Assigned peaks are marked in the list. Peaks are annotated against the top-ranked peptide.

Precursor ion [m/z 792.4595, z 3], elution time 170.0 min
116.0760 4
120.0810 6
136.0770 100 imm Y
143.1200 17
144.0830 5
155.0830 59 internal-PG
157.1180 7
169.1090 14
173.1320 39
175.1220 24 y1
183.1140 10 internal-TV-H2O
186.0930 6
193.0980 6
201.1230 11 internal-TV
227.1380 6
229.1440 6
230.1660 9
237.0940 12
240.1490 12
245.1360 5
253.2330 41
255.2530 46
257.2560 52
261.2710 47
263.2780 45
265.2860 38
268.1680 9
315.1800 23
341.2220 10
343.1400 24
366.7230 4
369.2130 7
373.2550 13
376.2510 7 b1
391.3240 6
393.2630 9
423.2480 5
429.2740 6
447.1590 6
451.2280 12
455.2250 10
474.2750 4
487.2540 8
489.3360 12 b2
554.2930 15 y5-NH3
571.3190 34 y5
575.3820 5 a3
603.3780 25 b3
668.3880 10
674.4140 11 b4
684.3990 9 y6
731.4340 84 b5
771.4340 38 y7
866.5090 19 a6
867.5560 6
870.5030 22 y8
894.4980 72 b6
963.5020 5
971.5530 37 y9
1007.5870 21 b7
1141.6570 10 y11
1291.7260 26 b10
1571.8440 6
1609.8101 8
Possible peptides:
1. [TMTpro]-ALNAGYILNGLTVSIPGLER	0.99
Modified residues: a TMTpro tag on the N-terminus
Calculated monoisotopic mass: 2374.3545 Da
Precursor error: +0.9 ppm
Bond coverage: 15 of 19
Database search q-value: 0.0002
Protein: Coatomer subunit gamma (Copg1, G3HID3)
Order taken from the database: L8-N9, P16-E19

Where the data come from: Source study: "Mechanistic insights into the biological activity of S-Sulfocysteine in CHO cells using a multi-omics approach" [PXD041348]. Origin (species): Cricetulus griseus. Experimental condition: run type: fraction series; strain: CHO-K1 GS; material: cells; extract: tryptic peptides, high pH reversed-phase fraction; fraction: fraction 4. Protein cleavage by trypsin. Run on timsTOF Pro.